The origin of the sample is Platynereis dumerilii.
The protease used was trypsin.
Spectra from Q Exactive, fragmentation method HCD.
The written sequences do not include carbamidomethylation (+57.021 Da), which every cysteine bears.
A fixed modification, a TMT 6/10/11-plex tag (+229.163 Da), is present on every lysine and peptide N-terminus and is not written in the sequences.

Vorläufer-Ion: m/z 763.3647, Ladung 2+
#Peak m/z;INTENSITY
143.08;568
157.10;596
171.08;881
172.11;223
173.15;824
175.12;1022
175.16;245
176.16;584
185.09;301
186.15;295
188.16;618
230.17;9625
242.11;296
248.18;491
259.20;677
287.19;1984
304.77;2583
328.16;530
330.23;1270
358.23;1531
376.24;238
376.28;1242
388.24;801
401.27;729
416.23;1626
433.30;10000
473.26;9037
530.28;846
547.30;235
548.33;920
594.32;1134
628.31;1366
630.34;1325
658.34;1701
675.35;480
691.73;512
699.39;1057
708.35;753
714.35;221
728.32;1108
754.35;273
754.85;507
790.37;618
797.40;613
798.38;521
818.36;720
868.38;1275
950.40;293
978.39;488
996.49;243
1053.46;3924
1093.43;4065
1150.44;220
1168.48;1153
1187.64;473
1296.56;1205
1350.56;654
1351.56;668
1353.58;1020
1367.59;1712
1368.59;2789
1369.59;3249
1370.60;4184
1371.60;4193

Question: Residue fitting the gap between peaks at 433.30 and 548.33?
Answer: A gap of 115.03 fits aspartate (D), residue mass 115.03.

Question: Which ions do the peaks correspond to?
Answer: whole tag 230.17, a1 259.20, b1 287.19, a2 330.23, b2 358.23, y1 376.28, y2 433.30, b3 473.26, b4 530.28, y3 548.33, a5 630.34, b5 658.34, y4 708.35, prec-H2O(2+) 754.35, prec-NH3(2+) 754.85, b6 818.36, y5 868.38, a7 950.40, b7 978.39, y7 1053.46, b8 1093.43, b9 1150.44

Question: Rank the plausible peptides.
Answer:
  GAN[+0.9840]GQCCDGK, 0.99